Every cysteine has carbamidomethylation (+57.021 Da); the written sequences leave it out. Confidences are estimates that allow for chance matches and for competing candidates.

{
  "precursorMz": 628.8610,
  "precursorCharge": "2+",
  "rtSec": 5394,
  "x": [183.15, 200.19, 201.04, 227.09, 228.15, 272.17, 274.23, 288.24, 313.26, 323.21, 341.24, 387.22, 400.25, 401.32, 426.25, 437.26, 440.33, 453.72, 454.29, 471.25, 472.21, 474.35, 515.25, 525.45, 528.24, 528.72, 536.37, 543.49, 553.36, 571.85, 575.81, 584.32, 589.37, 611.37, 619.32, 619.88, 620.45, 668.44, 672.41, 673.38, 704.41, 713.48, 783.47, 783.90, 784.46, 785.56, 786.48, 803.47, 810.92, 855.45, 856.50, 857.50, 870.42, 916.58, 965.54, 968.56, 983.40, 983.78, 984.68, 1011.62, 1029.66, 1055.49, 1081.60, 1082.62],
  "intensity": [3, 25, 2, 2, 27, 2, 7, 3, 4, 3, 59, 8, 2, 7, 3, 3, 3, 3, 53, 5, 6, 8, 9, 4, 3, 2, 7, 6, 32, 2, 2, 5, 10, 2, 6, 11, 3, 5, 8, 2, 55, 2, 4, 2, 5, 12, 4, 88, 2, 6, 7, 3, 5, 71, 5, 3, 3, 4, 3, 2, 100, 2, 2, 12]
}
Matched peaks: 200.19 (a(2)), 228.15 (b(2)), 274.23 (y(2)), 313.26 (a(3)), 323.21 (b(3)-H2O), 341.24 (b(3)), 387.22 (y(3)), 426.25 (a(4)), 437.26 (b(4)-NH3), 454.29 (b(4)), 474.35 (y(4)), 515.25 (y(9)++), 525.45 (a(5)), 536.37 (b(5)-NH3), 553.36 (b(5)), 571.85 (y(10)++), 589.37 (y(5)), 619.88 (parent-H2O++), 668.44 (b(6)), 704.41 (y(6)), 783.47 (b(7)), 785.56 (y(7)-H2O), 803.47 (y(7)), 870.42 (b(8)), 916.58 (y(8)), 965.54 (b(9)-H2O), 1011.62 (y(9)-H2O), 1029.66 (y(9)), 1082.62 (b(10))
Proposed sequence: NILLVDDSIVR
Confidence: 0.99
Next best: none
Mods: none; Molecular formula: C55H97N15O18; Calculated mass: 1255.7136 Da; Mass error: -4.9 ppm; Matched intensity: 84%; Cleavages seen: 10 of 10; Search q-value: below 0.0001; Protein: Amidophosphoribosyltransferase (AB1Y20_022375, A0AB34JIM6); Position in protein: 421-431; Order not shown by the fragments: none

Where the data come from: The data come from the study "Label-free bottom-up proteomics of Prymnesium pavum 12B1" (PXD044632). Sample origin: Prymnesium parvum. Experimental condition: strain: 12B1; material: lyophilized cell pellet; extract: tryptic peptides (urea/SDS lysate). Protein digestion was performed with trypsin. Spectra from Orbitrap Fusion, fragmentation method CID. Low-resolution MS/MS; allow 0.5 m/z on fragment masses.